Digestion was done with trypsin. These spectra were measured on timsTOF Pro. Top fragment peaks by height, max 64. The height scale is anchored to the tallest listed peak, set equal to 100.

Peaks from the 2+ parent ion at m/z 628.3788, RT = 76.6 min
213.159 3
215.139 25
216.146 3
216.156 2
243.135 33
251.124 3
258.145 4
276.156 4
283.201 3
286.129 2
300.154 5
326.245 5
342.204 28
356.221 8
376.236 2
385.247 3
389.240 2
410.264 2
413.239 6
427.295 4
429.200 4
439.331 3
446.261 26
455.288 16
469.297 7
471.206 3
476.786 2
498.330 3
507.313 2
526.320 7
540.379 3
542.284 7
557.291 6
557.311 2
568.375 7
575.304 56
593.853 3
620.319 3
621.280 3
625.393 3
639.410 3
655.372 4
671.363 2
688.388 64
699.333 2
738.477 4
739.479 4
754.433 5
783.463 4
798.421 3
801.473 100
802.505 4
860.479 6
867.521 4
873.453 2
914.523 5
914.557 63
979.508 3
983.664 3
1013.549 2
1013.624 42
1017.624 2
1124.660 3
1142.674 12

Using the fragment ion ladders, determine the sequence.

A precursor at m/z 628.3788 with charge 2+ means a neutral mass of 1254.743 Da.

From a start of water plus a proton (19.018), the y ions read from the C-terminal end:
y2 276.156: +257.138 = possibly E + K, or R + T
y3 389.240: +113.084 = L/I
y4 446.261: +57.021 = G
y5 575.304: +129.043 = E
y6 688.388: +113.084 = L/I
y7 801.473: +113.085 = L/I
y8 914.557: +113.084 = L/I
y9 1013.624: +99.067 = V
y10 1142.674: +129.050 = E
MH+ minus the last y ion: 113.08 = L/I

The b ladder begins at 1.007 (a proton) and is read from the N-terminus:
b2 243.135: +242.128 = possibly E + L/I, or K + N
b3 342.204: +99.069 = V
b4 455.288: +113.084 = L/I
b5 568.375: +113.087 = L/I
b? 867.521: +299.146 = possibly L/I + W
Beyond the last b ion, up to the whole peptide (MH+, less water): 370.22 = residues left unassigned

These steps get as far as LEVLLLEGL{257.138}, leaving the gaps open. Any L could be I.

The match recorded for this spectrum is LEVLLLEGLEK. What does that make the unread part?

EK accounts for the 257.138 gap (calc. 257.138).
The peptide's calculated mass is 1254.744 Da.

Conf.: 99%
Fragment assignments: 213.159 = int VL, 215.139 = a2, 243.135 = b2, 258.145 = y2-H2O, 276.156 = y2, 300.154 = int LEG, 326.245 = int VLL, 342.204 = b3, 356.221 = int LLE, 389.240 = y3, 413.239 = int LLEG, 427.295 = a4, 429.200 = int EGLE, 439.331 = int VLLL, 446.261 = y4, 455.288 = b4, 507.313 = y9²⁺, 540.379 = a5, 557.291 = y5-H2O, 568.375 = b5, 575.304 = y5, 671.363 = y6-NH3, 688.388 = y6, 783.463 = y7-H2O, 801.473 = y7, 867.521 = b8, 914.557 = y8, 1013.624 = y9, 1124.660 = y10-H2O, 1142.674 = y10